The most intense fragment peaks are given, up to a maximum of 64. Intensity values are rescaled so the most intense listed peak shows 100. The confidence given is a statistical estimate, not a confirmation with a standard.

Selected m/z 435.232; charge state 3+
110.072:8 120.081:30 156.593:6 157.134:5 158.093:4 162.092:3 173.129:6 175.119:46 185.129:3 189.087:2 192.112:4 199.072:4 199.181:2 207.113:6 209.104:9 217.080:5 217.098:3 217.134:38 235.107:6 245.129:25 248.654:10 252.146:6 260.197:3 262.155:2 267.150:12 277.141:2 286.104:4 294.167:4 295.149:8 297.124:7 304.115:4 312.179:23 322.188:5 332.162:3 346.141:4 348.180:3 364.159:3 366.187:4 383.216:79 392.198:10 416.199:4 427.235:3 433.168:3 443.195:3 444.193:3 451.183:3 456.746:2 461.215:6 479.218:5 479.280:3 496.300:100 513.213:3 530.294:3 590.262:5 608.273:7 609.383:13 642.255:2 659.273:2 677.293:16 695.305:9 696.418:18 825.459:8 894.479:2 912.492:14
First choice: PFFSESILAHR
Conf.: 0.99
Other candidates: none close
Calculated mass: 1302.6721 Da
Share of listed intensity explained: 84%
Species: Homo sapiens
Peak assignments: 496.300 -> y4 | 383.216 -> y3 | 175.119 -> y1 | 217.134 -> a2 | 120.081 -> imm F | 245.129 -> b2 | 312.179 -> y2 | 696.418 -> y6 | 677.293 -> b6-H2O | 912.492 -> y8 | 609.383 -> y5 | 392.198 -> b3 | 248.654 -> y4^2 | 695.305 -> b6 | 209.104 -> int. AH | 295.149 -> y2-NH3 | 110.072 -> imm H | 825.459 -> y7 | 608.273 -> b5 | 235.107 -> int. FS | 207.113 -> int. FS-CO | 156.593 -> y2^2 | 461.215 -> b4-H2O | 322.188 -> int. LAH | 157.134 -> int. LA-CO | 590.262 -> b5-H2O | 366.187 -> y3-NH3 | 158.093 -> y1-NH3 | 286.104 -> int. SES-H2O | 192.112 -> y3^2 | 304.115 -> int. SES | 294.167 -> y2-H2O | 217.098 -> int. FS-H2O | 451.183 -> int. FSES | 185.129 -> int. LA | 456.746 -> y8^2 | 894.479 -> y8-H2O

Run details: The sample is from Homo sapiens. Fragmentation | HCD.